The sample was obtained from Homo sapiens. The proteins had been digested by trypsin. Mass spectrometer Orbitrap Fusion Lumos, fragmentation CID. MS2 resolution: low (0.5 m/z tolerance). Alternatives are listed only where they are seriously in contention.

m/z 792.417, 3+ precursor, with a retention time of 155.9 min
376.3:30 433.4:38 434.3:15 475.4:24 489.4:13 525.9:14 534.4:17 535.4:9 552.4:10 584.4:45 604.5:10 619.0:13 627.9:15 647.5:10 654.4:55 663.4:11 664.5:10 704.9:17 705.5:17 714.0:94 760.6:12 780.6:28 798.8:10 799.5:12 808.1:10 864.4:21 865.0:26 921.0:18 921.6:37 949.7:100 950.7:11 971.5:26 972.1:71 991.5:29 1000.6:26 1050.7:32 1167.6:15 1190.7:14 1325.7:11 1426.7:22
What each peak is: {"y1": 376.3, "y3": 604.5, "y4": 705.5, "y6": 949.7, "y6(2+)": 475.4, "y7": 1050.7, "y7(2+)": 525.9, "b9": 1167.6, "b9(2+)": 584.4, "b10(2+)": 627.9, "b11": 1325.7, "b11(2+)": 663.4, "b12": 1426.7, "b12(2+)": 714.0, "b17(2+)": 1000.6, "y9-18": 1190.7, "b10-18(2+)": 619.0, "b11-18(2+)": 654.4, "b17-18(2+)": 991.5, "y2 or a3": 489.4, "b12-18(2+) or y11(2+)": 704.9, "y6 13C": 950.7}
Proposed sequence: (+229.16)-LSSFSC(+57.02)GQASATPFTDIK(+229.16)
Estimated confidence: high, 99%
Mods: a TMT 6/10/11-plex tag on the N-terminus, carbamidomethylation on C6 and a TMT 6/10/11-plex tag on K18
Calculated monoisotopic mass: 2374.2244 Da
Matched intensity: 62%
Cleavages seen: 7 of 17
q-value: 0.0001
Protein's organism: Homo sapiens
Precursor neutral mass: 2374.229 Da
Residues whose order the peaks leave open: L1-A9, P13-F14, D16-I17